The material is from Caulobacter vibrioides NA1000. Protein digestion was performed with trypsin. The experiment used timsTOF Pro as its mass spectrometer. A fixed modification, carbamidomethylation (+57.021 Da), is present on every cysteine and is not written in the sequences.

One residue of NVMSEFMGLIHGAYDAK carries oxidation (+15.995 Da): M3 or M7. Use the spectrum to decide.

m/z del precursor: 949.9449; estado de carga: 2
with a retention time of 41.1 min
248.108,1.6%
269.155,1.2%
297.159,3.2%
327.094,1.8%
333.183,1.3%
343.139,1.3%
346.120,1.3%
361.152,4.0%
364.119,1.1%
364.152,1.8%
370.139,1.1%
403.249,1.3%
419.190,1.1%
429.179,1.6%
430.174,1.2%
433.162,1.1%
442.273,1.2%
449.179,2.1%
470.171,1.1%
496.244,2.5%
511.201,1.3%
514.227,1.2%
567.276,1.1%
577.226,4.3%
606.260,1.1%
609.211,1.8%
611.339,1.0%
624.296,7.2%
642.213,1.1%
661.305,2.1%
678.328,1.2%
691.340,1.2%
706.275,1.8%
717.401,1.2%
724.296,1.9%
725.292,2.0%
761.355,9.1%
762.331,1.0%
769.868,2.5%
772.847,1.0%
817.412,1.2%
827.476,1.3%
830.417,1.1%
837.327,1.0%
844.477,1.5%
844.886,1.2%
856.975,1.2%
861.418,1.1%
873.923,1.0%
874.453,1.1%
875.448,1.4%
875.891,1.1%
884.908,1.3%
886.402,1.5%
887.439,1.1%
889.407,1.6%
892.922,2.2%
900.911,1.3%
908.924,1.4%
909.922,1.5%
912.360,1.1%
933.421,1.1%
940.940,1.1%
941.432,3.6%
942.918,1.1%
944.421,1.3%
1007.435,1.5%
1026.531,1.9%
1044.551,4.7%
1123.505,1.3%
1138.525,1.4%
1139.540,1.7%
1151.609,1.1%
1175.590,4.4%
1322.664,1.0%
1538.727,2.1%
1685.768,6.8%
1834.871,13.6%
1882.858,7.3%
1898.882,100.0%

The answer is M3, corresponding to NVM(ox)SEFMGLIHGAYDAK. Ion(s) b3 at 361.152, b5 at 577.226 and y11 at 1175.590: match for M3, no match for M7.

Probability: 0.99
Annotated peaks:
mz,ion
333.18,y3
343.14,b3-H2O
361.15,b3
364.12,internal-M(ox)SE
364.15,internal-SEF
430.17,b4-H2O
496.24,y4
567.28,y5
577.23,b5
624.30,y6
706.28,b6-H2O
724.30,b6
761.36,y7
769.87,y14^2
837.33,b7-H2O
874.45,y8
892.92,y16^2
912.36,b8
940.94,p-H2O^2
941.43,p-NH3^2
1007.44,b9-H2O
1026.53,y10-H2O
1044.55,y10
1138.53,b10
1175.59,y11
1322.66,y12
1538.73,y14
1685.77,y15
1898.88,p